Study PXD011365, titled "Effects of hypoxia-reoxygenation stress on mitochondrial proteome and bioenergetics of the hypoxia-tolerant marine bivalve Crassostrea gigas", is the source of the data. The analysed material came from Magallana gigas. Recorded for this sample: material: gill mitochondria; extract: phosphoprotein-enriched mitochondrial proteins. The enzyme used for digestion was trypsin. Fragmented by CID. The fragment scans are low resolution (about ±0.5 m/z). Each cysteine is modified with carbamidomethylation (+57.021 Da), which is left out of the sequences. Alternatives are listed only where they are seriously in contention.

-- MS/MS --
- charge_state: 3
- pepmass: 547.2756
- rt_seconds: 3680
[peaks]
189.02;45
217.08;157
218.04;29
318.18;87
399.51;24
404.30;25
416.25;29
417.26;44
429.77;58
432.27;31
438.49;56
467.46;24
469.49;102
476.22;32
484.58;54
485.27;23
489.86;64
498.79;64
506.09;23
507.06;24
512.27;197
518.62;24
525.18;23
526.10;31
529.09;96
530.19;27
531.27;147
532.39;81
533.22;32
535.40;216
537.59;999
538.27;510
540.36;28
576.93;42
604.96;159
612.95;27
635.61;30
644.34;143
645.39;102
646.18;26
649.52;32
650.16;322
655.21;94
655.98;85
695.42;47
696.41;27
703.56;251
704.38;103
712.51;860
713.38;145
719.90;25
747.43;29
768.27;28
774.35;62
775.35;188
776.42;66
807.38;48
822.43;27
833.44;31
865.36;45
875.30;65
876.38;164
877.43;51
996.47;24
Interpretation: SENTGSKEYIDGLVK
Probability: 0.99
Modifications: none; Elemental formula: C70H114N18O27; Explained intensity: 32%; Backbone bonds with an ion: 8 of 14; Measured neutral mass: 1638.805 Da; Peptide ends: one end was not made by the enzyme; Stretches of unproven order: S1-E2, G5-E8, G12-V14
Matched peaks:
  416.25 y4
  531.27 y5
  644.34 y6
  807.38 y7
  604.96 y11^2
  655.21 y12^2
  712.51 y13^2
  217.08 b2
  432.27 b4
  833.44 b8
  417.26 b8^2
  996.47 b9
  498.79 b9^2
  612.95 b11^2
  747.43 b14^2
  703.56 y13-H2O^2
  189.02 a2